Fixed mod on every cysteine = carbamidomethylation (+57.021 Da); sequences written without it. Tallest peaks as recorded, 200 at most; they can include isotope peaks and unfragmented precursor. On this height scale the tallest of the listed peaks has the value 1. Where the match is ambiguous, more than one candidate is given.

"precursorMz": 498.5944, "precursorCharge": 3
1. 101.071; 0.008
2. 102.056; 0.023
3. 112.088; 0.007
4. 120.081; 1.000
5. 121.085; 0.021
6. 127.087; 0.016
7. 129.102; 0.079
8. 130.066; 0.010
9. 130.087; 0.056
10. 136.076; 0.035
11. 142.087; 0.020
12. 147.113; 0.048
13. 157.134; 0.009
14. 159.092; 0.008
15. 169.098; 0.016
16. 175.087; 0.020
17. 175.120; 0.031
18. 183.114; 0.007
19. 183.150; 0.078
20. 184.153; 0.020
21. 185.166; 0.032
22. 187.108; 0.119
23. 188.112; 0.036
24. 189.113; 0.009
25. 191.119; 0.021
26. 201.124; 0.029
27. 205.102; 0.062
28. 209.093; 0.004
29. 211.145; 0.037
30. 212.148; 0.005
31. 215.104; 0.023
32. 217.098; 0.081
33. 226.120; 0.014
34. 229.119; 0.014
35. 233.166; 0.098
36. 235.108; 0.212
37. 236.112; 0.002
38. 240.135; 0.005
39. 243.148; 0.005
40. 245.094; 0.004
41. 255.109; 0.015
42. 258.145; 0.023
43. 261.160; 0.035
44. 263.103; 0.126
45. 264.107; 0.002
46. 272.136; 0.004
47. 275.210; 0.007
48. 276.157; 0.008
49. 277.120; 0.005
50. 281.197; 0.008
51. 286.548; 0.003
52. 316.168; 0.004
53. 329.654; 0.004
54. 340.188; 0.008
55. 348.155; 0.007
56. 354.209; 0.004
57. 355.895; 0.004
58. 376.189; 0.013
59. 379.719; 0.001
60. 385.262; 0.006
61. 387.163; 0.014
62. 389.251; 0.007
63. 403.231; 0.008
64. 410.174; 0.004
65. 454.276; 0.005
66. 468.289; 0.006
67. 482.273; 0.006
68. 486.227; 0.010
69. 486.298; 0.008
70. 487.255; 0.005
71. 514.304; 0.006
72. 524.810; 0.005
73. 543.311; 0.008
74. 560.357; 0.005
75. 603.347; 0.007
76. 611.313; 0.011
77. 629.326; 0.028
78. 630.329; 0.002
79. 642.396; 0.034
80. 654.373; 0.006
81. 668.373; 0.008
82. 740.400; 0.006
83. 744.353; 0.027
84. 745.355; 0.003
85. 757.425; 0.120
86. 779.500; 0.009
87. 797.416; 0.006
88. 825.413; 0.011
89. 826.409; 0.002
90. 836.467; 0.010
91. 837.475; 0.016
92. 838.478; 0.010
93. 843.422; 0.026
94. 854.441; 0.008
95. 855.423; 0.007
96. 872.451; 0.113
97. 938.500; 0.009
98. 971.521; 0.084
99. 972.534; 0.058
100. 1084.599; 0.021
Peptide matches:
1) FDFLVDDRPLEK: 99%
Mods: none | Mass error: +3.5 ppm | Intensity explained: 76% | Backbone bonds with an ion: 9 of 11 | Order not shown by the fragments: F1-D2, P9-L10
Peaks accounted for: 147.113 -> y1+, 276.157 -> y2+, 486.298 -> y4+, 642.396 -> y5+, 757.425 -> y6+, 872.451 -> y7+, 971.521 -> y8+, 1084.599 -> y9+, 263.103 -> b2+, 410.174 -> b3+, 129.102 -> y1-H2O+, 130.087 -> y1-NH3+, 258.145 -> y2-H2O+, 130.066 -> y2-NH3++, 468.289 -> y4-H2O+, 740.400 -> y6-NH3+, 854.441 -> y7-H2O+, 855.423 -> y7-NH3+, 245.094 -> b2-H2O+, 235.108 -> a2+, 183.150 -> int PL-CO, 187.108 -> int VD-CO, 211.145 -> int PL, 215.104 -> int VD, 233.166 -> int FL-CO, 261.160 -> int FL, 272.136 -> int DR, 340.188 -> int PLE, 376.189 -> int DFL, 387.163 -> int DDR, 482.273 -> int DRPL, 102.056 -> E immonium, 112.088 -> R-NH3 immonium, 120.081 -> F immonium, 121.085 -> F immonium M+1, 184.153 -> int PL-CO M+1, 188.112 -> int VD-CO M+1, 189.113 -> int VD-CO M+2, 212.148 -> int PL M+1, 236.112 -> a2+ M+1, 264.107 -> b2+ M+1

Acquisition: Recorded for this sample: material: cell pellet. Enzymatic digestion was performed using trypsin. The spectra were recorded on Q Exactive.